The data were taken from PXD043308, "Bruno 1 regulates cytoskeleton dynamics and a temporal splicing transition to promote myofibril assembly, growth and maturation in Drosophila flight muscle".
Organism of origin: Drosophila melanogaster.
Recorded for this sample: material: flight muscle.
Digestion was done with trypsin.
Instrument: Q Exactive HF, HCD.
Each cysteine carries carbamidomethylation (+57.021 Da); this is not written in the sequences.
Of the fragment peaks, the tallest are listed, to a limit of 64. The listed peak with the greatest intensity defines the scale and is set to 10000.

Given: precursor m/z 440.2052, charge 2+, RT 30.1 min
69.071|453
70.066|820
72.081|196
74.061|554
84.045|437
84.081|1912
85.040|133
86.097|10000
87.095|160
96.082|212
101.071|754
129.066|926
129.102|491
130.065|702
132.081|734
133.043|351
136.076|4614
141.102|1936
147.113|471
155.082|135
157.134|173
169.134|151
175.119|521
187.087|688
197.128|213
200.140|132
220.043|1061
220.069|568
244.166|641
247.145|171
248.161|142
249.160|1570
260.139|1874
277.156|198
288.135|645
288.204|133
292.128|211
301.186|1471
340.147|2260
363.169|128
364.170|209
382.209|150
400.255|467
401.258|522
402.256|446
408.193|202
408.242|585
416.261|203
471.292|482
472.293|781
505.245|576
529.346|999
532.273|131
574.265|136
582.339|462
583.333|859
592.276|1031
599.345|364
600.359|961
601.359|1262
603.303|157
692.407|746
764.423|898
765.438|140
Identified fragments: 147.113 = y1 +K, 248.161 = y2 +T, 408.193 = y3 +C, 505.245 = y4 +P, 592.276 = y5 +S, 288.135 = b2 +TW, 129.102 = y1-H2O, 574.265 = y5-H2O, 74.061 = a1, 260.139 = a2, 70.066 = imm. P, 84.081 = imm. K-NH3, 133.043 = imm. C(cam)
Putative peptide: TWSPCTK, strong
Calculated mass: 878.3956 Da | Precursor mass error: +0.2 ppm | Cleavages seen: 5 of 6 | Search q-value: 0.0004 | Protein match: Sodium/potassium-transporting ATPase subunit beta-2 (nrv2, Q24048) | Measured neutral mass: 878.396 Da | Residues whose order the peaks leave open: T1-W2